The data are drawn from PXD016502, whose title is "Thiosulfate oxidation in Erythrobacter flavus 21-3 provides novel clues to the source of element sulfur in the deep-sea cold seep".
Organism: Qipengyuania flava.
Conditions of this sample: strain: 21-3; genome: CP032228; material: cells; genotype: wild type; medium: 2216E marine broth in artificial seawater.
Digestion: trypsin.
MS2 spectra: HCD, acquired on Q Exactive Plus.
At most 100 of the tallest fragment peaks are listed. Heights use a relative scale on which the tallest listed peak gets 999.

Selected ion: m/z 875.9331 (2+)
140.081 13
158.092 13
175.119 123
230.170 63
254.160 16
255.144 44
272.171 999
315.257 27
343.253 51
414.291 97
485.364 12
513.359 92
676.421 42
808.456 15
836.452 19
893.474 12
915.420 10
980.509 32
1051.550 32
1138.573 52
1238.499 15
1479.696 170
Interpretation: (tmt)-LAVYC(cam)GSASPEDPR - high
Modifications: a TMT 6/10/11-plex tag on the N-terminus and carbamidomethylation on C5; Explained intensity: 99%; Bond coverage: 11 of 13; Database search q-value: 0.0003; Protein: Cytokinin riboside 5'-monophosphate phosphoribohydrolase (D0Y83_06075, A0A222EYD3); Protein's organism: Qipengyuania flava; Observed mass: 1749.852 Da
Assignments:
y1 +R 175.119
y2 +P 272.171
y9 915.420
y11 +YC(cam) 1238.499
b1 +(tmt)-L 343.253
b2 +A 414.291
b3 +V 513.359
b4 +Y 676.421
b5 +C(cam) 836.452
b6 +G 893.474
b7 +S 980.509
b8 +A 1051.550
b9 +S 1138.573
b12 +PED 1479.696
y1-NH3 158.092
y2-H2O 254.160
y2-NH3 255.144
a1 315.257
a3 485.364
a5 808.456
intact tag 230.170